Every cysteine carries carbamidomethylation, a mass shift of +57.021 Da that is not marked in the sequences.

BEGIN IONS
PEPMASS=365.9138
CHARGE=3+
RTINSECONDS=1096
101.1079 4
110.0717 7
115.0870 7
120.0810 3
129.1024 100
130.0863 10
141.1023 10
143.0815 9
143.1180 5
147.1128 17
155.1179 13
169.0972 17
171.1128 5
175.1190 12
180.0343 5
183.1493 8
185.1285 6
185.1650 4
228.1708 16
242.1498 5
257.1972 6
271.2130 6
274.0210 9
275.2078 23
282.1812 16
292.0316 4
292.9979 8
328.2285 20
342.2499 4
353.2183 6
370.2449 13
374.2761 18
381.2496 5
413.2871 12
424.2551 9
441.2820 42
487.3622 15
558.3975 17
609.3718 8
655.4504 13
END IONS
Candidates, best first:
* KVAAAPAIVKK | confident
Formula: C51H94N14O12
Calculated monoisotopic mass: 1094.7176 Da
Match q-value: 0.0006
Observed mass: 1094.720 Da
Fragment ions: 101.11 [a(1)], 115.09 [internal-AA-CO], 129.10 [y(1)-H2O], 130.09 [y(1)-NH3], 141.10 [b(3)-H2O++], 143.08 [internal-AA], 143.12 [internal-VA-CO], 147.11 [y(1)], 169.10 [internal-AP], 171.11 [internal-VA], 185.13 [internal-AI], 228.17 [b(2)], 242.15 [internal-VAA], 257.20 [y(2)-H2O], 271.21 [a(3)], 275.21 [y(2)], 282.18 [b(3)-NH3], 328.23 [y(6)++], 342.25 [a(4)], 353.22 [b(4)-NH3], 370.24 [b(4)], 374.28 [y(3)], 381.25 [internal-PAIV], 413.29 [a(5)], 424.26 [b(5)-NH3], 441.28 [b(5)], 487.36 [y(4)], 558.40 [y(5)], 609.37 [b(7)], 655.45 [y(6)]

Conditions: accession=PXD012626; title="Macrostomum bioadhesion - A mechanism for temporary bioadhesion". Sample source (organism): Macrostomum lignano. Conditions of this sample: strain: DV1. The peptides come from proteins digested with trypsin. MS2 spectra: HCD, acquired on Q Exactive.